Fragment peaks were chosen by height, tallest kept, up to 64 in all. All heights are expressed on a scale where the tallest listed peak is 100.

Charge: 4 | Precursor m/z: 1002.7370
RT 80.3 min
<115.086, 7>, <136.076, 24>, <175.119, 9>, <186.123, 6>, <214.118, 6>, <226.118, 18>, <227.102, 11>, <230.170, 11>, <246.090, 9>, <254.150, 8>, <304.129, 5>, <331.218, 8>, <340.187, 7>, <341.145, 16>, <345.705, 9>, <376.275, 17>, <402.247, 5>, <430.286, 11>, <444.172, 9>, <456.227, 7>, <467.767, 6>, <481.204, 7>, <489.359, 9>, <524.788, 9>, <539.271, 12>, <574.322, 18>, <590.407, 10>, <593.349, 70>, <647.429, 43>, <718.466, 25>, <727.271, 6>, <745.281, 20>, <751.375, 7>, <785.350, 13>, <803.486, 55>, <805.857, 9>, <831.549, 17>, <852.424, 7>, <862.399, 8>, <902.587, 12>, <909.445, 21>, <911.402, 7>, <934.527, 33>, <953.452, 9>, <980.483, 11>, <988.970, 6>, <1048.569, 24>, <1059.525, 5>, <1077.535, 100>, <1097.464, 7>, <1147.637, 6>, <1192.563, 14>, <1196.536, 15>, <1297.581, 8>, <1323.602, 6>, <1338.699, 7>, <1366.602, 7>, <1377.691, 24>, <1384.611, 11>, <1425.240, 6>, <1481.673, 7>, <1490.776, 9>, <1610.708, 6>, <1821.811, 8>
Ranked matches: {"(tmt)-SLYPLMNVDDLYGTLYVPQDGTMDPAGTC(cam)TTLTR": "99%"}
Modifications: a TMT 6/10/11-plex tag on the N-terminus and carbamidomethylation on C29; Molecular formula: C172[13C]4H276N41[15N]O58S3; Calculated monoisotopic mass: 4006.9205 Da; Error: -0.4 ppm; Intensity explained: 62%; Source protein: Sarcosine dehydrogenase, mitochondrial (Sardh, Q99LB7); Residues: 190-223; Protein's organism: Mus musculus; Residues whose order the peaks leave open: S1-L2, P4-L5, Y12-V17, P18-D20, G21-T22, C29-T33
Fragment assignments:
136.076	Y immonium
175.119	y1
186.123	y3-18^2
214.118	int NV
226.118	int PQ
230.170	cleaved tag
246.090	int MN
341.145	int PQD
430.286	b2
444.172	int NVDD
456.227	int PLMN
539.271	y10^2
574.322	y5-17
593.349	b3
751.375	y6
803.486	b5
852.424	y7
909.445	y8
911.402	y17^2
934.527	b6
980.483	y9
1048.569	b7
1059.525	y10-18
1077.535	y10
1147.637	b8
1192.563	y11
1323.602	y12
1377.691	b10
1481.673	y14
1490.776	b11
1821.811	y17

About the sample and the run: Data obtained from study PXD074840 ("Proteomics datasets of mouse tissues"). The sample is from Mus musculus. Proteolytic enzyme: trypsin. Acquisition details: instrument Orbitrap Exploris 240, fragmentation HCD.